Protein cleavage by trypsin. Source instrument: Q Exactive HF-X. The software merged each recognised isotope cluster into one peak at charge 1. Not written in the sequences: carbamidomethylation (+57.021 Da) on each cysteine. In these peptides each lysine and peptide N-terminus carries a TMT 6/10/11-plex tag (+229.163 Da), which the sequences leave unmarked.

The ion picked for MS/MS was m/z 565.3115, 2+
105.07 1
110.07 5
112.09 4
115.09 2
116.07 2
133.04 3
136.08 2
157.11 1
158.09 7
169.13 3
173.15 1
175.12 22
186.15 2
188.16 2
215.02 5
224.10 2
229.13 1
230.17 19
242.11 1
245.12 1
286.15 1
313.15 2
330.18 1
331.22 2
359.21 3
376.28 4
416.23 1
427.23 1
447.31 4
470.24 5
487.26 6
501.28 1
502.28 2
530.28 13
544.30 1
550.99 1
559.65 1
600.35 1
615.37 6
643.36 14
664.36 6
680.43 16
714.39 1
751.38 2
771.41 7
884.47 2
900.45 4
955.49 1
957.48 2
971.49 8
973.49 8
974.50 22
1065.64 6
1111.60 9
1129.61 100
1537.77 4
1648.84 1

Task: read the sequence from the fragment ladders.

Precursor neutral mass is 1128.608 Da (m/z 565.3115, charge state 2+).

y ladder as read from the C-terminus, with water plus a proton (19.018) as the base:
y1 175.12: +156.10 = R
y(n) 487.26: +312.14 = residues not identified by this step
y(n) 600.35: +113.09 = L/I
y(n) 714.39: +114.04 = N
y(n) 771.41: +57.02 = G
Whole peptide (MH+) minus the last y ion: 358.21 = E with the terminal +229.16

Stepping through the b ions from the N-terminus, beginning from a proton (1.007):
b1 359.21: +358.20 = E with the terminal +229.16
b2 416.23: +57.02 = G
b3 530.28: +114.05 = N
b4 643.36: +113.08 = L/I
b(n) 884.47: +241.11 = residues not identified by this step
Last b ion to whole peptide (MH+, less water): 227.14 = tentatively A + R, or L/I + N, or Q + V, order unknown

b 884.47 plus y 175.12 differs from the neutral mass plus two protons by 71.03 = A

Partial sequence: EGNL<241.11>AR. Each L may be isoleucine.

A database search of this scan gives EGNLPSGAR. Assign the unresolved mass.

241.11 = PSG (calculated 241.106)
Total: 1128.609 Da calculated, 1128.608 Da from the precursor.

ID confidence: 99%
Peak identities: 112.09 Imm-R-NH3, 157.11 y1-H2O, 158.09 y1-NH3, 175.12 y1, 224.10 int(PSG-H2O), 229.13 y2-NH3, 230.17 cleaved tag, 242.11 int(PSG), 286.15 y3-NH3, 313.15 int(PSGA), 331.22 a1, 359.21 b1, 416.23 b2, 470.24 y5-NH3, 487.26 y5, 502.28 a3, 530.28 b3, 600.35 y6, 615.37 a4, 643.36 b4, 714.39 y7, 771.41 y8, 884.47 b7, 1129.61 p